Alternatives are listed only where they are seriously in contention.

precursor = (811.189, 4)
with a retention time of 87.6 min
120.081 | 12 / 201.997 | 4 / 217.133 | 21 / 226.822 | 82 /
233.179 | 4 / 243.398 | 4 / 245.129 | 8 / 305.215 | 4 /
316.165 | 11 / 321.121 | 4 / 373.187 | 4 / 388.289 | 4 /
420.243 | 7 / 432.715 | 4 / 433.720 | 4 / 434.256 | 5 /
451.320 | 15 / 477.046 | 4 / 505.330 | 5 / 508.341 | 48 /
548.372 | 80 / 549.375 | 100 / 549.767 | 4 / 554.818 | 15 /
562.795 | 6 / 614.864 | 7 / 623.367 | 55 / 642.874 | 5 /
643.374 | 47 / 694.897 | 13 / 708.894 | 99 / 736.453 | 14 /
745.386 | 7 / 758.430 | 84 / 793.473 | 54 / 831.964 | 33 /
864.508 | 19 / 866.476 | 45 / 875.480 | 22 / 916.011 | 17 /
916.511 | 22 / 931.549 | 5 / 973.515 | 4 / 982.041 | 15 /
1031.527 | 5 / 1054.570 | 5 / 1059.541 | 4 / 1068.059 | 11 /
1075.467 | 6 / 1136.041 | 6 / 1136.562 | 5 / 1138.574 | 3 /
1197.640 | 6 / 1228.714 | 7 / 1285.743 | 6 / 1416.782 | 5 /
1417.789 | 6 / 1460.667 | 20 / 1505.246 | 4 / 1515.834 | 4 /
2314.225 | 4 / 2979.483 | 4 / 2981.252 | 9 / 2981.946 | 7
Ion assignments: 708.89 b10 2+, 758.43 b11 2+, 623.37 y3, 793.47 y5, 508.34 y2, 643.37 b9 2+, 866.48 b13-H2O 2+, 831.96 b12 2+, 875.48 b13 2+, 916.51 b14-H2O 2+ 13C, 217.13 internal-PF-CO, 864.51 y6, 916.01 b14-H2O 2+, 451.32 y1, 554.82 y8 2+, 982.04 b15 2+, 736.45 y4, 120.08 imm F, 316.17 internal-PFA, 245.13 internal-PF, 614.86 b8 2+, 1228.71 b8, 1285.74 b9, 1417.79 b10 13C, 1416.78 b10, 931.55 b5, 305.22 whole tag, 373.19 internal-GPFA, 973.52 b15-NH3 2+
Plausible peptides:
  [+304.2071]-IRVEEPTVGMVFSVNNGPFAGLDGK[+304.2071] | 99%
Modifications: a TMTpro tag on the N-terminus and a TMTpro tag on K25 | Formula: C133[13C]14H235N33[15N]4O42S | Intensity explained: 61% | Taxon: Bdellovibrio bacteriovorus | Neutral mass: 3240.727 Da | Residues whose order the peaks leave open: I1-E5, P6-V8, V14-N15, N16-G17, P18-F19

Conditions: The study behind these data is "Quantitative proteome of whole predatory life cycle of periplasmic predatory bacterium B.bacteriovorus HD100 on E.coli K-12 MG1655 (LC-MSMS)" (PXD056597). The sample material stems from Bdellovibrio bacteriovorus HD100. Sample conditions: strain: HD100 and K-12 MG1655; material: cell pellet; genotype: wild type; medium: Ca/HEPES buffer. Enzyme: trypsin. The peptides were measured on Orbitrap Fusion Lumos.